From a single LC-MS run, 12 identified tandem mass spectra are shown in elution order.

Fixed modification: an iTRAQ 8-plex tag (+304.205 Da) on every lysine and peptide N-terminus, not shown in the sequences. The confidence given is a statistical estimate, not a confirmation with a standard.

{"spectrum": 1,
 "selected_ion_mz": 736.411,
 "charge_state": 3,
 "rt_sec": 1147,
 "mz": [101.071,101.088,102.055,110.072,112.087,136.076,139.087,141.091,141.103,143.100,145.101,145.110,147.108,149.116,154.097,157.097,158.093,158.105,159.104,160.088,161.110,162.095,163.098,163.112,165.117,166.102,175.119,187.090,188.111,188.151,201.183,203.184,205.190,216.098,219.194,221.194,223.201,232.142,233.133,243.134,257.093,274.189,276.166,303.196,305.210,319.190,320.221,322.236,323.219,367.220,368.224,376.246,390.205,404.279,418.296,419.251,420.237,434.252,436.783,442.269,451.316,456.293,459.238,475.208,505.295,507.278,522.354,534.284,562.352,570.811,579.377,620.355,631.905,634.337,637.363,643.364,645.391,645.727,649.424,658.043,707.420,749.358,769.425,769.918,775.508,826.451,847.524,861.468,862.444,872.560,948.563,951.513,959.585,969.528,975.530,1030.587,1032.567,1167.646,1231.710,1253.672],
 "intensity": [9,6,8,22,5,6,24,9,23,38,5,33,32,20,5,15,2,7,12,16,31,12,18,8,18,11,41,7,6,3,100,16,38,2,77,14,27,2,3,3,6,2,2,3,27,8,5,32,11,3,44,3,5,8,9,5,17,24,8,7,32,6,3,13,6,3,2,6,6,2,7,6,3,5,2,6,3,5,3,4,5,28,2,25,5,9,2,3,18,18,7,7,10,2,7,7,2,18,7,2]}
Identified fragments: 175.119 -> y1, 775.508 -> y4, 872.560 -> y5, 436.783 -> y5++, 959.585 -> y6, 1231.710 -> y9, 434.252 -> b1, 505.295 -> b2, 634.337 -> b3, 749.358 -> b4, 862.444 -> b5, 975.530 -> b6, 1032.567 -> b7, 158.093 -> y1-NH3, 101.071 -> immonium Q, 102.055 -> immonium E, 112.087 -> immonium R-NH3, 305.210 -> intact tag
Interpretation: EAEDILGSQSPPAKR isolated at M+1
ID confidence: probable
Molecular formula: C81[13C]14H160N26[15N]2O31
Calculated monoisotopic mass: 2205.2215 Da
Observed mass: 2206.211 Da (M+1 peak)

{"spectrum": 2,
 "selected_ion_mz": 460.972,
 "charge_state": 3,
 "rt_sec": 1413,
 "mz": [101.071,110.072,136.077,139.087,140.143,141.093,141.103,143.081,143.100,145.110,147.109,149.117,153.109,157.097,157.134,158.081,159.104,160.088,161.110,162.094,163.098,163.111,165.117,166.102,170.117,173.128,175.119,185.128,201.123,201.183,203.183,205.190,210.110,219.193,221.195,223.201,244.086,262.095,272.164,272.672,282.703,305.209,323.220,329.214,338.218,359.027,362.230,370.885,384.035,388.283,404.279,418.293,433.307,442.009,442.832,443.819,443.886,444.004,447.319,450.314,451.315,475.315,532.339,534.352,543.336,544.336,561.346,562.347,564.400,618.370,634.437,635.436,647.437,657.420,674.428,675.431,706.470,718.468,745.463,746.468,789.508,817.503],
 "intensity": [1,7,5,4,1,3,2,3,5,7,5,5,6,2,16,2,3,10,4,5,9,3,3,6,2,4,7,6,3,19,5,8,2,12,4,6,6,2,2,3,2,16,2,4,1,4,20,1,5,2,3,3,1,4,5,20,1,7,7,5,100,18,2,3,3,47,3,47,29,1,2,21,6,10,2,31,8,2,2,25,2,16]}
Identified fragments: 451.315 -> y1, 564.400 -> y2, 282.703 -> y2++, 635.436 -> y3, 706.470 -> y4, 362.230 -> b1, 475.315 -> b2, 562.347 -> b3, 675.431 -> b4, 746.468 -> b5, 817.503 -> b6, 433.307 -> y1-H2O, 544.336 -> b3-H2O, 657.420 -> b4-H2O, 447.319 -> a2, 534.352 -> a3, 647.437 -> a4, 718.468 -> a5, 789.508 -> a6, 143.081 -> int. AA, 157.134 -> int. LA-CO, 173.128 -> int. IS-CO, 185.128 -> int. LA, 201.123 -> int. IS, 305.209 -> intact tag
Interpretation: GISLAALK
ID confidence: probable
Lower-ranked matches: GISLAAIK (outside chance)
Leucine and isoleucine cannot be told apart here.
Molecular formula: C49[13C]14H113N15[15N]2O16
Calculated monoisotopic mass: 1379.8962 Da
Observed mass: 1379.894 Da

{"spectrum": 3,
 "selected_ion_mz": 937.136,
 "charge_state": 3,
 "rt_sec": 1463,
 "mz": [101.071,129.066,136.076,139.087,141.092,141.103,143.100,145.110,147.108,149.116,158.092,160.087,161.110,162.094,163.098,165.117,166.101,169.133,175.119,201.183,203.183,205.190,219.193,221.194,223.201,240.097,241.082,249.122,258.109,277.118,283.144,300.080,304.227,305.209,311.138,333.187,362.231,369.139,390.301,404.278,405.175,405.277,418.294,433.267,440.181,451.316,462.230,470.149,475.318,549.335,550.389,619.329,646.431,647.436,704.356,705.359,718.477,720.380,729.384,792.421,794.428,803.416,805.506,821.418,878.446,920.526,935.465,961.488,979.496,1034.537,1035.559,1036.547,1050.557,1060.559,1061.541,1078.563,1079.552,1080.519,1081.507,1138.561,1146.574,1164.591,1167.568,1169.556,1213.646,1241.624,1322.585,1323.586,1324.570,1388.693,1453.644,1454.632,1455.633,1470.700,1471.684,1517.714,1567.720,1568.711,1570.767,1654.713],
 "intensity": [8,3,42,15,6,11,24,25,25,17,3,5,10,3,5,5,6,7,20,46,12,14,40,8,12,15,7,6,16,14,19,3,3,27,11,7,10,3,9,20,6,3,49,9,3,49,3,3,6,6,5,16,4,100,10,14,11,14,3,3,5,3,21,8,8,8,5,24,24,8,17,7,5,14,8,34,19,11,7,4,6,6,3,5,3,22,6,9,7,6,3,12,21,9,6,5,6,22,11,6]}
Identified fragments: 451.316 -> y1, 550.389 -> y2, 647.436 -> y3, 718.477 -> y4, 805.506 -> y5, 920.526 -> y6, 1035.559 -> y7, 1164.591 -> y8, 362.231 -> b1, 433.267 -> b2, 619.329 -> b4, 720.380 -> b5, 821.418 -> b6, 878.446 -> b7, 979.496 -> b8, 1078.563 -> b9, 1241.624 -> b10, 1388.693 -> b11, 1146.574 -> y8-H2O, 803.416 -> b6-H2O, 961.488 -> b8-H2O, 1060.559 -> b9-H2O, 405.277 -> a2, 240.097 -> int. AGE-H2O, 258.109 -> int. AGE, 405.175 -> int. FEQ, 440.181 -> int. YFE, 101.071 -> immonium Q, 136.076 -> immonium Y, 305.209 -> intact tag
Interpretation: GAGETTGTVYFEQEN(+0.98)DSAPVK
ID confidence: secure
Molecular formula: C108[13C]14H189N29[15N]2O44
Calculated monoisotopic mass: 2808.3915 Da
Observed mass: 2808.386 Da

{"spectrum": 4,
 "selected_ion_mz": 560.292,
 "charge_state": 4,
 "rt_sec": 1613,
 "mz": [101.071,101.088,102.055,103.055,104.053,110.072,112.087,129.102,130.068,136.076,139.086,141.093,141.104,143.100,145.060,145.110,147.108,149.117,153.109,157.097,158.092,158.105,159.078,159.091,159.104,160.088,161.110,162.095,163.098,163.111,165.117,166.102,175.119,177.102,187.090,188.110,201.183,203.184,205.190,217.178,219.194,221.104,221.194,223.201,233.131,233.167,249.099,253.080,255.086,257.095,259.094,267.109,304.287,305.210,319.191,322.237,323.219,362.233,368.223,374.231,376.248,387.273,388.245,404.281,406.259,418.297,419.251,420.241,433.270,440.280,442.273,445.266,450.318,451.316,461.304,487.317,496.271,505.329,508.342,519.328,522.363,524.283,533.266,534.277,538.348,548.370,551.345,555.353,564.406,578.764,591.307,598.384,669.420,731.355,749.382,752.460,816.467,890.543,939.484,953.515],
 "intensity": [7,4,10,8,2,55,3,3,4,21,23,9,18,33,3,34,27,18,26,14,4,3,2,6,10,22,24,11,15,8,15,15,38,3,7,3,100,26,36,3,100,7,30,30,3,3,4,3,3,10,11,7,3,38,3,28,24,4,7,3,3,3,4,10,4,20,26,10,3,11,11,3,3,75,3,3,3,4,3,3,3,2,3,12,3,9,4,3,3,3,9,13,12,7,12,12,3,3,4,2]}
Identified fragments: 451.316 -> y1, 598.384 -> y2, 669.420 -> y3, 816.467 -> y4, 953.515 -> y5, 419.251 -> b1, 534.277 -> b2, 591.307 -> b3, 749.382 -> b5, 752.460 -> y4-CH4SO, 533.266 -> y6-NH3++, 731.355 -> b5-H2O, 102.055 -> immonium E, 104.053 -> immonium M, 110.072 -> immonium H, 305.210 -> intact tag
Interpretation: NN(+0.98)GTGFFLEHM(+15.99)AFK
ID confidence: probable
Lower-ranked matches: N(+0.98)NGTGFFLEHM(+15.99)AFK (outside chance)
Same sequence; the site is what is uncertain.
Molecular formula: C88[13C]14H152N24[15N]2O28S
Calculated monoisotopic mass: 2237.1400 Da
Observed mass: 2237.139 Da

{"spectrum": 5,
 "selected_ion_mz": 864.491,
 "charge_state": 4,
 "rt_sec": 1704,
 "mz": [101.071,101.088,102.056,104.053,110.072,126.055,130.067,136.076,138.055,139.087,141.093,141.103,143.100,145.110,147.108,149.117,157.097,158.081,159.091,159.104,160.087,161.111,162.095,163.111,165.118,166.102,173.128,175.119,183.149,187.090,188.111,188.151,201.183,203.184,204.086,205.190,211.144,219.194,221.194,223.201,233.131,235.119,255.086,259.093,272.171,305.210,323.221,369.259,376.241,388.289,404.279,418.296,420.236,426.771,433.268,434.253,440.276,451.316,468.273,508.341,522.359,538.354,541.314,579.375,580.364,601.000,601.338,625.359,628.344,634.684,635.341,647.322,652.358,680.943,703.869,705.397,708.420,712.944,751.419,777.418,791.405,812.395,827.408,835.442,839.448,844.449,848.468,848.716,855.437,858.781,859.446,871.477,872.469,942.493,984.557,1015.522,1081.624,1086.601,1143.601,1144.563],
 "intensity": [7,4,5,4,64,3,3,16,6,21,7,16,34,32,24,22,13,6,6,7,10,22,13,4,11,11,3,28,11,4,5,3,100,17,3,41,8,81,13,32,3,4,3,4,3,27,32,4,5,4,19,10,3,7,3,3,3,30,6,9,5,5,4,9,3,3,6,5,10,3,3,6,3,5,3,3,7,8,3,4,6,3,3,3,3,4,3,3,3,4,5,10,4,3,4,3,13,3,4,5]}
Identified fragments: 451.316 -> y1, 508.341 -> y2, 579.375 -> y3, 708.420 -> y4, 871.477 -> y5, 984.557 -> y6, 1081.624 -> y7, 541.314 -> y7++, 1015.522 -> y15++, 404.279 -> b1, 652.358 -> b3, 751.419 -> b4, 712.944 -> b8++, 601.338 -> y8-NH3++, 101.071 -> immonium Q, 102.056 -> immonium E, 104.053 -> immonium M, 110.072 -> immonium H, 136.076 -> immonium Y, 159.091 -> immonium W, 305.210 -> intact tag
Interpretation: VTM(+15.99)VIGAKPWLADTQHPLYEAGK isolated at M+1
ID confidence: probable
Molecular formula: C137[13C]21H253N38[15N]3O42S
Calculated monoisotopic mass: 3452.9258 Da
Observed mass: 3453.935 Da (M+1 peak)

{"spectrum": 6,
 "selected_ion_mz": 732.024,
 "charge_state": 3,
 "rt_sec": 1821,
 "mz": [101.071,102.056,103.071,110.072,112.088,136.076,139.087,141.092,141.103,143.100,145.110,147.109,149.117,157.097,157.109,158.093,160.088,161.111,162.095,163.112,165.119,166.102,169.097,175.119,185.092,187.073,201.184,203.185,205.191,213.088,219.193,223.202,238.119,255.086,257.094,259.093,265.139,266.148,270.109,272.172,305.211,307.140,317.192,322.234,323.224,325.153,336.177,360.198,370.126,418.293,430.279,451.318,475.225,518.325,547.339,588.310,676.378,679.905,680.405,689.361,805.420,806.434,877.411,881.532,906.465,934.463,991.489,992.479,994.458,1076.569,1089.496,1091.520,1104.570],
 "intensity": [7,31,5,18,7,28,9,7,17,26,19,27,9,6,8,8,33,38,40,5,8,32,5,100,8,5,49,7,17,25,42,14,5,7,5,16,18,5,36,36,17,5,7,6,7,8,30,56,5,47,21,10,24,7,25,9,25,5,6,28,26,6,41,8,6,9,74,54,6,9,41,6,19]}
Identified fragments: 175.119 -> y1, 360.198 -> y4, 475.225 -> y5, 238.119 -> y5++, 588.310 -> y6, 689.361 -> y7, 877.411 -> y9, 1089.496 -> y11, 418.293 -> b1, 547.339 -> b2, 676.378 -> b3, 805.420 -> b4, 934.463 -> b5, 991.489 -> b6, 1104.570 -> b7, 157.109 -> y1-H2O, 158.093 -> y1-NH3, 336.177 -> y7-H2O++, 906.465 -> a5, 1076.569 -> a7, 270.109 -> int. PDG, 102.056 -> immonium E, 112.088 -> immonium R-NH3, 305.211 -> intact tag
Interpretation: LEEEEGLPDGMTLDAGGR isolated at M+1
ID confidence: secure
Molecular formula: C84[13C]7H149N24[15N]O35S
Calculated monoisotopic mass: 2192.0574 Da
Observed mass: 2193.050 Da (M+1 peak)

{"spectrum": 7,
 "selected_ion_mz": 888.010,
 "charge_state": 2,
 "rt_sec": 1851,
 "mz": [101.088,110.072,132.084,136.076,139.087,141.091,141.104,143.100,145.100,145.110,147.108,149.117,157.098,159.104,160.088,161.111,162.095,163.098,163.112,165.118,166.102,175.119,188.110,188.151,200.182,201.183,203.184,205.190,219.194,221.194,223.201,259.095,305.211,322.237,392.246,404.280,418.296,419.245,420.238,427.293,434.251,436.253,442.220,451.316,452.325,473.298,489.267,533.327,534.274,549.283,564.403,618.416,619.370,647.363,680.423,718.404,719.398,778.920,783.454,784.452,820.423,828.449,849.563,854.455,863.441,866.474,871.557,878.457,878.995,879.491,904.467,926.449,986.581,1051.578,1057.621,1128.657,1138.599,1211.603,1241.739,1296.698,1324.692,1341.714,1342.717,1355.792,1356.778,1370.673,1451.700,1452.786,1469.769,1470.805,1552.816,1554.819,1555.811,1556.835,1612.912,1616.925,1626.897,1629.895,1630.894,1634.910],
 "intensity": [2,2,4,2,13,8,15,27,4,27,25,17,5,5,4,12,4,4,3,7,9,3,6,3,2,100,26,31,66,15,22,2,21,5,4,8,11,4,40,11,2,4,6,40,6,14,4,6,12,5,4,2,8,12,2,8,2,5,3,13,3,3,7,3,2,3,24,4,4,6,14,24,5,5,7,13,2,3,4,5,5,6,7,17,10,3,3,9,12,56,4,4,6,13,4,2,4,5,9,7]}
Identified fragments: 451.316 -> y1, 564.403 -> y2, 849.563 -> y5, 986.581 -> y6, 1057.621 -> y7, 1128.657 -> y8, 1241.739 -> y9, 1355.792 -> y10, 420.238 -> b1, 534.274 -> b2, 647.363 -> b3, 718.404 -> b4, 926.449 -> b6, 1211.603 -> b9, 1324.692 -> b10, 392.246 -> a1, 619.370 -> a3, 878.995 -> precursor-H2O++, 879.491 -> precursor-NH3++, 305.211 -> intact tag
Interpretation: DNLAADLATLK + a sodium ion in place of a proton (+21.982 Da) (site open)
ID confidence: probable
Observed mass: 1774.005 Da

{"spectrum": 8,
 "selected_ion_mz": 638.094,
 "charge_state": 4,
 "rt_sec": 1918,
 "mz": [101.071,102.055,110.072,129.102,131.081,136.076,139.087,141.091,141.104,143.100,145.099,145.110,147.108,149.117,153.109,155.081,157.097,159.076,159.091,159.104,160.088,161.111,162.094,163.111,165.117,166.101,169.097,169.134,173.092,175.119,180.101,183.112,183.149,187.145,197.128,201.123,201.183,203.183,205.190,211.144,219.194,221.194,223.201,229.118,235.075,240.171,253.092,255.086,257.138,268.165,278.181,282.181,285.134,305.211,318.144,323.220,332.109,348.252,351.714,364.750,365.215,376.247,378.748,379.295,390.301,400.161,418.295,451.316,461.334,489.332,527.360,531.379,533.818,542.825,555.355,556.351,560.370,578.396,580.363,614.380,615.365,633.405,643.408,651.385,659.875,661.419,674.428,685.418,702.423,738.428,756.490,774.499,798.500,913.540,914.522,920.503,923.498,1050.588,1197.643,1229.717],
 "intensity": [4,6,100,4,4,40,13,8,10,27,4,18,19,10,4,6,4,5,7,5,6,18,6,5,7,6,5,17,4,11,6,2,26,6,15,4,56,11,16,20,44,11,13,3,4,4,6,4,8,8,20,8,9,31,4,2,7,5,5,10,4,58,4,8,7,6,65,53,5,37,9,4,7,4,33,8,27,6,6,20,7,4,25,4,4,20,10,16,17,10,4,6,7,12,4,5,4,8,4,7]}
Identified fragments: 451.316 -> y1, 614.380 -> y2, 685.418 -> y3, 798.500 -> y4, 1050.588 -> y6, 1197.643 -> y7, 376.247 -> b1, 489.332 -> b2, 560.370 -> b3, 661.419 -> b4, 774.499 -> b5, 643.408 -> b4-H2O, 756.490 -> b5-H2O, 348.252 -> a1, 461.334 -> a2, 332.109 -> int. SDE, 400.161 -> int. FHD, 102.055 -> immonium E, 110.072 -> immonium H, 136.076 -> immonium Y, 305.211 -> intact tag
Interpretation: AIATLM(+15.99)SDEVFHDIAYK isolated at M+1
ID confidence: secure
Molecular formula: C101[13C]14H182N26[15N]2O34S
Calculated monoisotopic mass: 2547.3504 Da
Observed mass: 2548.347 Da (M+1 peak)

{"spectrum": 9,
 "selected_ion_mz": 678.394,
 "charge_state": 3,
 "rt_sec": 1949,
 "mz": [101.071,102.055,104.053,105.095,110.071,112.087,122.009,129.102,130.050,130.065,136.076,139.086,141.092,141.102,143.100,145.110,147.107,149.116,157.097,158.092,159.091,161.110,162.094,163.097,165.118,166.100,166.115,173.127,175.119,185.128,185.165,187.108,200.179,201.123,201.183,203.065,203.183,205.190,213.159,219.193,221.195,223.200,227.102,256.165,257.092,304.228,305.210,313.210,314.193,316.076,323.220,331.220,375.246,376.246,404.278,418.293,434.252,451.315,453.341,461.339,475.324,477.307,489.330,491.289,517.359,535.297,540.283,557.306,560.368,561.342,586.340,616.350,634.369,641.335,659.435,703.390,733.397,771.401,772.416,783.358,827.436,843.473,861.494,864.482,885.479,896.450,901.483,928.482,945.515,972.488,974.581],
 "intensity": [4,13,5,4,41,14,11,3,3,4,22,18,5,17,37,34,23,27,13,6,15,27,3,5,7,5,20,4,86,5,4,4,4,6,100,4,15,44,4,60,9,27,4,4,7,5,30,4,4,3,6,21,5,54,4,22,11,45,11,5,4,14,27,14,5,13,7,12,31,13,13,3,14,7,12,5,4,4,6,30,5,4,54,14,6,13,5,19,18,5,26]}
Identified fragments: 175.119 -> y1, 331.220 -> y2, 166.115 -> y2++, 557.306 -> y4, 945.515 -> y8, 586.340 -> y10++, 772.416 -> y14++, 376.246 -> b1, 489.330 -> b2, 560.368 -> b3, 659.435 -> b4, 861.494 -> b6, 974.581 -> b7, 158.092 -> y1-NH3, 313.210 -> y2-H2O, 314.193 -> y2-NH3, 540.283 -> y4-NH3, 641.335 -> y5-NH3, 827.436 -> y7-NH3, 928.482 -> y8-NH3, 843.473 -> b6-H2O, 461.339 -> a2, 102.055 -> immonium E, 112.087 -> immonium R-NH3, 305.210 -> intact tag
Interpretation: AIAVSDLITSVTPERR isolated at M+1
ID confidence: secure
Molecular formula: C81[13C]7H154N25[15N]O28
Calculated monoisotopic mass: 2031.1631 Da
Observed mass: 2032.160 Da (M+1 peak)

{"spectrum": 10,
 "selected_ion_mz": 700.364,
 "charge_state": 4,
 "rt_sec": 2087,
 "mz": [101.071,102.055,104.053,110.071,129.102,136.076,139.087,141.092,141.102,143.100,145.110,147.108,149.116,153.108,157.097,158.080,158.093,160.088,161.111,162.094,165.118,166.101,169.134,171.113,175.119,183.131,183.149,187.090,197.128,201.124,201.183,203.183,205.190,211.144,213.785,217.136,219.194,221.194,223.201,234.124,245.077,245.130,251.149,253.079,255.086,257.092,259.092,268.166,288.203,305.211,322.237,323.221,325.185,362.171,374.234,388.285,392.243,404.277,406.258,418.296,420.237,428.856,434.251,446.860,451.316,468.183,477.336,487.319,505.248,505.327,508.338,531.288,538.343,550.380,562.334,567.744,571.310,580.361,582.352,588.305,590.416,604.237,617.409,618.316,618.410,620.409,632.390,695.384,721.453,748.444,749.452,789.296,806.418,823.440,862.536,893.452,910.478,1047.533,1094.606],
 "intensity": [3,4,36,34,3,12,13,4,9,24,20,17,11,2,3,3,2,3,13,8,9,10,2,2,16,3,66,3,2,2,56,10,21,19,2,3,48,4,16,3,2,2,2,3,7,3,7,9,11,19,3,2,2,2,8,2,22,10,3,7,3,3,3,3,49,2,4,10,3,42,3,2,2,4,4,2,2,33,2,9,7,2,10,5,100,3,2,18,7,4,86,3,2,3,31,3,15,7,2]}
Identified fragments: 451.316 -> y1, 580.361 -> y2, 695.384 -> y3, 823.440 -> y4, 910.478 -> y5, 1047.533 -> y6, 392.243 -> b1, 505.327 -> b2, 618.410 -> b3, 749.452 -> b4, 862.536 -> b5, 806.418 -> y4-NH3, 893.452 -> y5-NH3, 487.319 -> b2-H2O, 477.336 -> a2, 590.416 -> a3, 721.453 -> a4, 171.113 -> int. IG, 183.149 -> int. LP-CO, 211.144 -> int. LP, 217.136 -> int. IM-CO, 245.077 -> int. N(+0.98)E, 245.130 -> int. IM, 268.166 -> int. PIG, 325.185 -> int. PIGG, 468.183 -> int. HSQN(+0.98), 101.071 -> immonium Q, 102.055 -> immonium E, 104.053 -> immonium M, 110.071 -> immonium H, 305.211 -> intact tag
Interpretation: SIIMLPIGGFDDGMHSQN(+0.98)EK
ID confidence: secure
Molecular formula: C108[13C]14H196N30[15N]2O38S2
Calculated monoisotopic mass: 2797.4240 Da
Observed mass: 2797.427 Da

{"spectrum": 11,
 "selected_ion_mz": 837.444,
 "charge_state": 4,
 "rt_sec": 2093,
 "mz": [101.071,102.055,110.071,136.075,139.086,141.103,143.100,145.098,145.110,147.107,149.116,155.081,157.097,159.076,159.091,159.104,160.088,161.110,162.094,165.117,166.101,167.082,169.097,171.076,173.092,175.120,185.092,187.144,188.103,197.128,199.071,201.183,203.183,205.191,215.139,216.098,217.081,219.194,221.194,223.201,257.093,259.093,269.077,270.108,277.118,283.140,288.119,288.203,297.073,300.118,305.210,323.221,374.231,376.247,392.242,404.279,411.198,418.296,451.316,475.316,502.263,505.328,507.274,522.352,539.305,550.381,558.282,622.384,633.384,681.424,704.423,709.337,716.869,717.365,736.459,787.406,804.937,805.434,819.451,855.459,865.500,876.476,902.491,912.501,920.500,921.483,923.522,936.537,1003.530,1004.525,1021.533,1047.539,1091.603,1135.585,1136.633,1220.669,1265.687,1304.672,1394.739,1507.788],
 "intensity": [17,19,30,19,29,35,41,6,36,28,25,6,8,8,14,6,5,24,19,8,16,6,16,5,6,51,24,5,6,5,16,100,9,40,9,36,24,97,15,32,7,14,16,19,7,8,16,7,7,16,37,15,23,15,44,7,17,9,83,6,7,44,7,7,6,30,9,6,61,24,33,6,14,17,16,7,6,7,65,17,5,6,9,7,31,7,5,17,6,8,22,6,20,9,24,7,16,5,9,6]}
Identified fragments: 175.120 -> y1, 736.459 -> y3, 865.500 -> y4, 936.537 -> y5, 1265.687 -> y8, 1394.739 -> y9, 804.937 -> y11++, 855.459 -> y12++, 392.242 -> b1, 505.328 -> b2, 633.384 -> b3, 704.423 -> b4, 819.451 -> b5, 920.500 -> b6, 1021.533 -> b7, 1135.585 -> b8, 902.491 -> b6-H2O, 1003.530 -> b7-H2O, 1004.525 -> b7-NH3, 270.108 -> int. ADT-H2O, 288.119 -> int. ADT, 101.071 -> immonium Q, 102.055 -> immonium E, 305.210 -> intact tag, 805.434 -> y11++ 13C
Interpretation: SLQADTTNTDTALTTLEESLAEKER isolated at M+1
ID confidence: secure
Molecular formula: C126[13C]14H237N37[15N]2O54
Calculated monoisotopic mass: 3344.7408 Da
Observed mass: 3345.747 Da (M+1 peak)

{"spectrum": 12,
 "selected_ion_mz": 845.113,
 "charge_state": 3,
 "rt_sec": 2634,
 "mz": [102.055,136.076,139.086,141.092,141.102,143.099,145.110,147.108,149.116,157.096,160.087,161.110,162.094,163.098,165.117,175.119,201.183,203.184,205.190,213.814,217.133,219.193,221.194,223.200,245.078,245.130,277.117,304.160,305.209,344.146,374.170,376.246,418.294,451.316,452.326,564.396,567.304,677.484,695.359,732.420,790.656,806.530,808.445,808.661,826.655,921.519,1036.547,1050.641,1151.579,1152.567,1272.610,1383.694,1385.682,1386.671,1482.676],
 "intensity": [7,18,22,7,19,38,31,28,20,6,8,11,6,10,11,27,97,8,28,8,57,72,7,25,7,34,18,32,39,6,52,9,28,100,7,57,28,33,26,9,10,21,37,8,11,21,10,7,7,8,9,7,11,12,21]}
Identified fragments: 451.316 -> y1, 564.396 -> y2, 677.484 -> y3, 806.530 -> y4, 1050.641 -> y6, 567.304 -> b2, 695.359 -> b3, 808.445 -> b4, 921.519 -> b5, 1036.547 -> b6, 1151.579 -> b7, 1482.676 -> b10, 374.170 -> int. PFE, 102.055 -> immonium E, 305.209 -> intact tag
Interpretation: FDQLLDDESDPFEILK isolated at M+1
ID confidence: secure
Molecular formula: C101[13C]14H178N24[15N]2O37
Calculated monoisotopic mass: 2531.3257 Da
Observed mass: 2532.317 Da (M+1 peak)

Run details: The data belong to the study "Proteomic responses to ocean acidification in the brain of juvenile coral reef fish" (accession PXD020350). Species sampled: Acanthochromis polyacanthus. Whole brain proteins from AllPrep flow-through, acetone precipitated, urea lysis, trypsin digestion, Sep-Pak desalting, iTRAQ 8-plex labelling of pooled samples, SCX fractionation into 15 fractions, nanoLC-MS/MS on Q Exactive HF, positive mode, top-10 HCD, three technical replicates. Sample conditions: material: whole brain; time: juvenile, 5 weeks old; extract: protein, tryptic peptides, SCX fractionated; mixed channels: control and elevated CO2 (short-term, long-term, inter-generational) for sensitive and tolerant parental phenotypes. Peptides were generated by digestion with trypsin. Spectra from Q Exactive HF.